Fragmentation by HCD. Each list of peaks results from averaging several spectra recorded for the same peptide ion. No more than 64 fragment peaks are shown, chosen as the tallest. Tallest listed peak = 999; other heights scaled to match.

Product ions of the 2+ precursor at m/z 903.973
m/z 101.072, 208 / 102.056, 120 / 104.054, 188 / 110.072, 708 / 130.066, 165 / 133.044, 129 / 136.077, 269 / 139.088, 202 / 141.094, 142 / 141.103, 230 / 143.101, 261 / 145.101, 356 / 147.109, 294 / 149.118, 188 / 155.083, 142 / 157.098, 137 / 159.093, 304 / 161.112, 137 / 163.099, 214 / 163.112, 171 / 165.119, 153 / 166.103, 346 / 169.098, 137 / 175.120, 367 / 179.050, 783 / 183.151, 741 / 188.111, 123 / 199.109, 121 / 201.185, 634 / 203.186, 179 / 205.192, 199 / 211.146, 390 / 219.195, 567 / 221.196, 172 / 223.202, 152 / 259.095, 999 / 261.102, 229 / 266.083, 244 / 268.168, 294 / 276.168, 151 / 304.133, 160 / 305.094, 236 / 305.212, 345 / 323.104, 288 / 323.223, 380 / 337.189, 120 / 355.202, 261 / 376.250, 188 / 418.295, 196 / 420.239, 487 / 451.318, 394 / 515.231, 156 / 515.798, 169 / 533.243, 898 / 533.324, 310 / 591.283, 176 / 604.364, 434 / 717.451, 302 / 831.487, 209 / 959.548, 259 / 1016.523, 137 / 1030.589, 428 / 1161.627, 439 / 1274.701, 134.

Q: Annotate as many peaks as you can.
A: 101.072 [Q immonium], 104.054 [M immonium], 133.044 [C(cam) immonium], 179.050 [y1], 266.083 [y2], 268.168 [internal PLG], 305.094 [y3-H2O], 305.212 [whole tag], 323.104 [y3], 355.202 [internal PLGS], 420.239 [b1], 515.231 [y5-H2O], 533.243 [y5], 533.324 [b2], 604.364 [b3], 717.451 [b4], 831.487 [b5], 959.548 [b6], 1030.589 [b7], 1161.627 [b8], 1274.701 [b9]

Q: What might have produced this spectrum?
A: (+304.21)-DLALNQAMIPLGSC(+57.02), probability 0.99

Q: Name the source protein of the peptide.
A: Glycine dehydrogenase (decarboxylating) (gcvP, P33195), residues 499 to 512.

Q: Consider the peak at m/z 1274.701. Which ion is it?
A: The annotation at m/z 1274.701 is b9, which stands for the first 9 residues (DLALNQAMI), charge 1+.